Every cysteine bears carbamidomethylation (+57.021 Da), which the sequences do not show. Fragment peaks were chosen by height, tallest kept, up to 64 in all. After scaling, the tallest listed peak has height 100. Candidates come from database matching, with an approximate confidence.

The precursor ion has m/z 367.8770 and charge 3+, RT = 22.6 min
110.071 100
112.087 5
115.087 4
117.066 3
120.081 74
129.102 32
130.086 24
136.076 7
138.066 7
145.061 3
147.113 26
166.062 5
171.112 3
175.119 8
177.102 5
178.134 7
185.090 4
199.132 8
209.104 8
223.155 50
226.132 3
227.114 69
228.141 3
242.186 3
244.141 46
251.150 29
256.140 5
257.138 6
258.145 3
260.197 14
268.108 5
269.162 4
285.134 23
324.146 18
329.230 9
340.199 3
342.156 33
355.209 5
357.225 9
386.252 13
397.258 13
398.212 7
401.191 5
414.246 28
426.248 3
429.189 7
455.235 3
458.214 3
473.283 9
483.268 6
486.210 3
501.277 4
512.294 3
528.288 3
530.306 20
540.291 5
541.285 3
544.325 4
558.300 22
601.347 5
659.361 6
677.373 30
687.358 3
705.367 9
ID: SRLGSGFHIK
Assignment confidence: 99%
Calculated monoisotopic mass: 1100.6091 Da
Share of listed intensity explained: 85%
Backbone bonds with an ion: 8 of 9
Measured neutral mass: 1100.609 Da
Fragment annotation: 110.071 is imm. H; 112.087 is imm. R-NH3; 117.066 is internal GS-CO; 120.081 is imm. F; 129.102 is y1-H2O; 130.086 is y1-NH3; 145.061 is internal GS; 147.113 is y1; 171.112 is internal LG; 199.132 is y3++; 223.155 is internal HI-CO; 226.132 is b2-H2O; 227.114 is b2-NH3; 242.186 is y2-H2O; 244.141 is b2; 251.150 is internal HI; 257.138 is internal FH-CO; 258.145 is internal LGS; 260.197 is y2; 285.134 is internal FH; 329.230 is a3; 340.199 is b3-NH3; 342.156 is internal GFH; 357.225 is b3; 386.252 is a4; 397.258 is y3; 414.246 is b4; 429.189 is internal SGFH; 473.283 is a5; 483.268 is b5-H2O; 501.277 is b5; 530.306 is a6; 540.291 is b6-H2O; 544.325 is y4; 558.300 is b6; 601.347 is y5; 677.373 is a7; 687.358 is b7-H2O; 705.367 is b7

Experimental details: The sample: run type: standard. Tandem mass spectra were obtained by HCD. Material: synthetic peptides.